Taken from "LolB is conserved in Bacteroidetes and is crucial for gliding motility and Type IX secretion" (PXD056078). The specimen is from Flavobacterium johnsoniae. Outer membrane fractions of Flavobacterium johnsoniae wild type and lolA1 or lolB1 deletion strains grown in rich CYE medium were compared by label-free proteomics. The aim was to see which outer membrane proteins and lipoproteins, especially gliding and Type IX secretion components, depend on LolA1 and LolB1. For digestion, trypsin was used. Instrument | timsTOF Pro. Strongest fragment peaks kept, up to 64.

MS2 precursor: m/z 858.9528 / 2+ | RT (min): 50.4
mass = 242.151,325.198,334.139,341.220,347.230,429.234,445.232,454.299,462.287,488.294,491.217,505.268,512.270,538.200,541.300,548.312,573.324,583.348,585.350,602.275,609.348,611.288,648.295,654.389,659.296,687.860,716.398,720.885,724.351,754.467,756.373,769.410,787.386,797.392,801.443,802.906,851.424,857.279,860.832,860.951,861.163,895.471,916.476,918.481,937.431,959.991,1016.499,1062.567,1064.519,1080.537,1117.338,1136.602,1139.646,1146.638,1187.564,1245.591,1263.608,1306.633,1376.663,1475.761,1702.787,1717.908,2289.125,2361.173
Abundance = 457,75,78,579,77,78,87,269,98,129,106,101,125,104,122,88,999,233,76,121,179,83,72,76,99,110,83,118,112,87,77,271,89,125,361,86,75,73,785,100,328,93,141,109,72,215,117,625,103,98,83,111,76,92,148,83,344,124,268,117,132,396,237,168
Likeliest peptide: IQVIEADFLDPESLK, 99%
PTMs: none
From protein: Male sterility C-terminal domain protein (Fjoh_3741, A5FDG4)
Neutral mass: 1715.891 Da
Order taken from the database: I1-Q2, L9-D10, P11-E12, S13-K15
Fragment ions:
242.151,b2
334.139,int. ADF
341.220,b3
347.230,y3
454.299,b4
491.217,int. DFLD
573.324,y5
583.348,b5
654.389,b6
769.410,b7
801.443,y7
916.476,b8
1245.591,y11-H2O
1263.608,y11
1475.761,y13